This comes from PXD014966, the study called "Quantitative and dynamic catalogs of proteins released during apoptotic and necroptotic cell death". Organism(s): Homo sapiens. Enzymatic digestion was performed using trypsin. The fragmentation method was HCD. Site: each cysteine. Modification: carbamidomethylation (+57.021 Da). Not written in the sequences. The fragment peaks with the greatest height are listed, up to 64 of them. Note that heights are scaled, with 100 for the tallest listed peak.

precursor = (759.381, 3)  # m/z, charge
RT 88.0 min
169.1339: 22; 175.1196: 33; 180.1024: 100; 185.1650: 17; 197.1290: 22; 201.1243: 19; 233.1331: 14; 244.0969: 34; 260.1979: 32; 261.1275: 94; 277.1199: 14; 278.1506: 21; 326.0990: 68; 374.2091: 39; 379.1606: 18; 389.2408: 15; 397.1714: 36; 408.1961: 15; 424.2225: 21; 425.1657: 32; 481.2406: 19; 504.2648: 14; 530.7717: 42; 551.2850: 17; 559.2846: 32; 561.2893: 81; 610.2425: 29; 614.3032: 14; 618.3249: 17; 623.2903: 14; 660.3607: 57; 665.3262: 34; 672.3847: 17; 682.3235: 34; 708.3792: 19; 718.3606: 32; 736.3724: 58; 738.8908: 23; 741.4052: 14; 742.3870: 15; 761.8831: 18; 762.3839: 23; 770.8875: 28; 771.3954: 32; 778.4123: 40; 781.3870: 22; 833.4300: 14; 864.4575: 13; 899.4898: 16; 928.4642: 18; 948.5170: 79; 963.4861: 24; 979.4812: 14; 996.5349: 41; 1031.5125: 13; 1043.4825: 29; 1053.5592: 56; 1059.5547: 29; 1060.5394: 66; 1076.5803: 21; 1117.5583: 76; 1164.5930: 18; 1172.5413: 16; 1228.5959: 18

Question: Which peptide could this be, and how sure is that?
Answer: {"IM[Oxidation]LFTGGPPTQGPGM[Oxidation]VVGDELK": "99%"}

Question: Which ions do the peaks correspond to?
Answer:
ion	m/z
b2-CH4SO	197.1290
a2	233.1331
y2	260.1979
b2	261.1275
b3	374.2091
y3	389.2408
internal M[Oxidation]LF	408.1961
internal PPTQ	424.2225
internal PPTQG	481.2406
y4	504.2648
y10++	530.7717
y11++	559.2846
y5	561.2893
y12-H2O++	614.3032
y6	660.3607
y13-NH3++	665.3262
a7	708.3792
b7-H2O	718.3606
b7	736.3724
y15-CH4SO++	738.8908
y15-H2O++	761.8831
y15-NH3++	762.3839
y15++	770.8875
y15++ iso1	771.3954
b8	833.4300
y9-CH4SO	899.4898
y9	963.4861
y10-CH4SO	996.5349
y11-CH4SO	1053.5592
y10	1060.5394
y11	1117.5583
y12-NH3	1228.5959

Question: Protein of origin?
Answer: Protein transport protein Sec23B (SEC23B, Q15437), residues 288 to 309.

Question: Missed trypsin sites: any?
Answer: No site was missed.